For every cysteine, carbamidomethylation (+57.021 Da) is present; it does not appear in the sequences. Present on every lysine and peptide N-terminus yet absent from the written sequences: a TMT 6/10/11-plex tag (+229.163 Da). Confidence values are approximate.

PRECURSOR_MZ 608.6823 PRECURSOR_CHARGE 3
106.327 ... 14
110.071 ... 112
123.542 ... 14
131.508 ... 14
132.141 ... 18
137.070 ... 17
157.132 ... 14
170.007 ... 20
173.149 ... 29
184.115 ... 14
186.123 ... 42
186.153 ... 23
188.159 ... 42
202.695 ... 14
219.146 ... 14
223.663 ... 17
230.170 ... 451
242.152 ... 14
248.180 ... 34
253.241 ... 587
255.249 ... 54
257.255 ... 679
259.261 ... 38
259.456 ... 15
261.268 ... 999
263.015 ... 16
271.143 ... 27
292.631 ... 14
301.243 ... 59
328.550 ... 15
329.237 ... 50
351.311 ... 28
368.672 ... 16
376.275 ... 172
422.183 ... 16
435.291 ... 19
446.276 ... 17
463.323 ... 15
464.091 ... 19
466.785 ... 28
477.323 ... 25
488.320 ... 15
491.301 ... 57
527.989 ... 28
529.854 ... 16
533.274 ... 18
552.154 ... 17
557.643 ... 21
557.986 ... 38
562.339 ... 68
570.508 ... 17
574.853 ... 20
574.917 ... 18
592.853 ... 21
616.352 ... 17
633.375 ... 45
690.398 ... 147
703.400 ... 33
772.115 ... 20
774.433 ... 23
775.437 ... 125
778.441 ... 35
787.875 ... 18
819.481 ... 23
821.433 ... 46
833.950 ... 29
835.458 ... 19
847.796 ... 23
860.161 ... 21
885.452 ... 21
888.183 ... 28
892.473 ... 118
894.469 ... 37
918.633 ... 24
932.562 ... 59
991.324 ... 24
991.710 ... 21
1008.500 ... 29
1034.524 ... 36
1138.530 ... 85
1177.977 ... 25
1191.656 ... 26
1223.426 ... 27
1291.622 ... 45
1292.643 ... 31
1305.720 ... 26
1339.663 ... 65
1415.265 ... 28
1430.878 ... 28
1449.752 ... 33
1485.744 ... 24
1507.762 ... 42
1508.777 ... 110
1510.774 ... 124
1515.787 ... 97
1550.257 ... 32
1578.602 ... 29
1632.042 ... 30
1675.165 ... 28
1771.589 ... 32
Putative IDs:
  VKMDAMGAADK | 99%
Modified residues: only the fixed ones | Molecular formula: C70[13C]12H141N16[15N]3O22S2 | Calculated monoisotopic mass: 1823.0254 Da | Precursor error: -0.2 ppm | Share of listed intensity explained: 23% | Bonds covered: 9 of 10 | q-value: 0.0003 | Source protein: RRM domain-containing protein (MGAL_10B088761, A0A8B6H7K9) | Protein's organism: Mytilus galloprovincialis | Measured neutral mass: 1823.025 Da
Peak labels:
intact tag 230.170
a1 301.243
b1 329.237
y1 376.275
b4++ 466.785
y2 491.301
y3 562.339
y4-NH3 616.352
y4 633.375
y5 690.398
y6 821.433
y7 892.473
b4 932.562
y9 1138.530
b7 1191.656

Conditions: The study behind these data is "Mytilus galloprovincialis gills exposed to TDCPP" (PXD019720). The specimen is from Mytilus galloprovincialis. Conditions of this sample: run type: fraction series; material: gills; mixed conditions: control, solvent control (acetone) and TDCPP 10 µg/L at 7 and 28 days; extract: high pH reversed-phase peptide fraction; fraction: fraction 6. The proteins were cleaved with trypsin. The measurements were made on LTQ Orbitrap Elite.